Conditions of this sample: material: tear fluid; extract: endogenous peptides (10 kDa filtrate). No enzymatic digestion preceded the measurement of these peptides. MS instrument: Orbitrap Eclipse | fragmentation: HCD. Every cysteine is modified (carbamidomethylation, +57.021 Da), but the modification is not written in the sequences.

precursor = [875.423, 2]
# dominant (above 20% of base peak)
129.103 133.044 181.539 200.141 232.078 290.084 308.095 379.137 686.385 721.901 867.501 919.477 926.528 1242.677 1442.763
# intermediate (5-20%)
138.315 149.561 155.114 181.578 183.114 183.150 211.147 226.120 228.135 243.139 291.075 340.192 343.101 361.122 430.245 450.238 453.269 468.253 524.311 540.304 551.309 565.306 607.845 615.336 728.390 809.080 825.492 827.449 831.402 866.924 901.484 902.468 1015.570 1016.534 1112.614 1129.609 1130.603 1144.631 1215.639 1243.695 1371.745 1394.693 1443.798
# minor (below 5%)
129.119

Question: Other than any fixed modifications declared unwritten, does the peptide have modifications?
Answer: No modifications to list.

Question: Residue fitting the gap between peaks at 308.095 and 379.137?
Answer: Observed difference: 71.042. Matching residue: alanine (A). Residue mass: 71.037.

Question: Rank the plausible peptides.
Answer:
- NLKKCSTSPLLEACE (prob. 0.99)

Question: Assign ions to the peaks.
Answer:
133.04,imm C(cam)
200.14,a2
228.14,b2
290.08,y2-H2O
308.10,y2
361.12,y3-H2O
379.14,y3
524.31,internal PLLEA
565.31,b10^2+
686.39,b12^2+
721.90,b13^2+
831.40,y7
866.92,precursor-NH3^2+
919.48,b8
1016.53,b9
1129.61,b10
1130.60,b10 13C
1242.68,b11
1371.75,b12
1442.76,b13

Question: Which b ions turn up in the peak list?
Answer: b2, b8, b9, b10, b11, b12 and b13.

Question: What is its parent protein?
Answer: Lactotransferrin (LTF, P02788), residues 692 to 706.

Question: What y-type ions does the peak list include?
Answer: y2, y3 and y7.

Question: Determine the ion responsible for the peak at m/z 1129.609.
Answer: The ion b10 accounts for m/z 1129.609: the first 10 residues (NLKKCSTSPL), charge 1+.